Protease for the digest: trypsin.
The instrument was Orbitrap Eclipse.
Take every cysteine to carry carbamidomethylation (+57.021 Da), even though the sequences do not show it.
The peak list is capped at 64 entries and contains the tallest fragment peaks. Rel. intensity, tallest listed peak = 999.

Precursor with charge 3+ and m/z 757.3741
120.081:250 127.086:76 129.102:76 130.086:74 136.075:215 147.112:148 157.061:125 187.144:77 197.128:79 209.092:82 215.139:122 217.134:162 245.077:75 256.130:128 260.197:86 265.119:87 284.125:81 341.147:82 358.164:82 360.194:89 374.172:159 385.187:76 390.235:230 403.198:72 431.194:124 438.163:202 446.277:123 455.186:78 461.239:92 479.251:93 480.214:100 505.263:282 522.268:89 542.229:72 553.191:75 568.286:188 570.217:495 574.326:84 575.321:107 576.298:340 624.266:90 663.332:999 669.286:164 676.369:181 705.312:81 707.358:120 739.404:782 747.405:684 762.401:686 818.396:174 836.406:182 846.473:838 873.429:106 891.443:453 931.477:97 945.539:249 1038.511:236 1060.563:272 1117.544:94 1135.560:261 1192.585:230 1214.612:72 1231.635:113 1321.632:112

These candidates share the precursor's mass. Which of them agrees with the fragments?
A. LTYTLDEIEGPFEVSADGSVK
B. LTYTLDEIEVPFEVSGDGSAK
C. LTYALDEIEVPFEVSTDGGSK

Candidate A: LTYTLDEIEGPFEVSADGSVK. b and y ions matched: 16 for A, 7 for B and 2 for C.

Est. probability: 99%
Assignments: 120.08 [imm(F)]; 129.10 [y1-H2O]; 130.09 [y1-NH3]; 136.08 [imm(Y)]; 147.11 [y1]; 187.14 [a2]; 197.13 [b2-H2O]; 215.14 [b2]; 245.08 [DE internal]; 265.12 [TY internal]; 284.13 [EGP internal]; 358.16 [LDE internal]; 360.19 [b3-H2O]; 374.17 [PFE internal]; 390.24 [y4]; 431.19 [EGPF internal]; 461.24 [b4-H2O]; 479.25 [b4]; 505.26 [y5]; 568.29 [y11 2+]; 574.33 [b5-H2O]; 576.30 [y6]; 663.33 [y7]; 707.36 [b6]; 762.40 [y8]; 818.40 [b7-H2O]; 836.41 [b7]; 873.43 [y9-H2O]; 891.44 [y9]; 931.48 [b8-H2O]; 1038.51 [y10]; 1117.54 [b10-H2O]; 1135.56 [b10]; 1192.59 [y12]; 1321.63 [y13]